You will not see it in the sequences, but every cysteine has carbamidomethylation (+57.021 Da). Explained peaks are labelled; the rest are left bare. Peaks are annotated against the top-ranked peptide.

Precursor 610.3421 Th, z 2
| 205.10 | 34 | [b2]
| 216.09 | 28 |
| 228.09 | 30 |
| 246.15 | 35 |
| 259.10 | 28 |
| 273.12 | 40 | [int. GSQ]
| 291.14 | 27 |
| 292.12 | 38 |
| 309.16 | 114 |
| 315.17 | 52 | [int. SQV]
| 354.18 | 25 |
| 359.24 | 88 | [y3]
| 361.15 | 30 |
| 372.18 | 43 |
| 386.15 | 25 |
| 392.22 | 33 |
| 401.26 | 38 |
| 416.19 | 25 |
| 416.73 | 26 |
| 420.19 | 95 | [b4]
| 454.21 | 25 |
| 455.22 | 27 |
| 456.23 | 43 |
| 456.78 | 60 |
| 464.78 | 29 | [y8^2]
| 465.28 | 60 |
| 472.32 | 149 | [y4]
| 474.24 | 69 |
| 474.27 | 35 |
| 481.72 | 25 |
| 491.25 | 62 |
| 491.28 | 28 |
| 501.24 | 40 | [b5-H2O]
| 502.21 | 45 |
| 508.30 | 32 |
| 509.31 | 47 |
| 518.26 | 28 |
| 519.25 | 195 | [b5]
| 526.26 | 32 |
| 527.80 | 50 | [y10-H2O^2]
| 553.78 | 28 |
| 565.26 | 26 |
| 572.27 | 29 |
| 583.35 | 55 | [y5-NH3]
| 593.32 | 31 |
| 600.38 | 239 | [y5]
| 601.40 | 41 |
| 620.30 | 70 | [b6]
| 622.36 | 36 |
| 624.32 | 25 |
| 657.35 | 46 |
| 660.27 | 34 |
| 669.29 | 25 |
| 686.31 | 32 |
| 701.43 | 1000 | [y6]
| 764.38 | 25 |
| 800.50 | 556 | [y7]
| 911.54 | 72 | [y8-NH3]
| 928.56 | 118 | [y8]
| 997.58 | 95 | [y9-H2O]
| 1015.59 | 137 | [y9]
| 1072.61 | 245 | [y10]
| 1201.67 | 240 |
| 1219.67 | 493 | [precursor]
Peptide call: FGSQVTQLIAR
Conf.: secure
Modified residues: none
Formula: C54H90N16O16
Error: -2.0 ppm
Share of listed intensity explained: 68%
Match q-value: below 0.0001
Protein's organism: Caulobacter vibrioides
Measured neutral mass: 1218.670 Da
Termini: one end was not made by the enzyme
Order not fixed by the main ion series: I9-R11

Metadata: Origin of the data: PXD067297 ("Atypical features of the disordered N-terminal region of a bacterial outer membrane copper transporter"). The sample is from Caulobacter vibrioides NA1000. Protease used: trypsin. Data were collected on timsTOF Pro.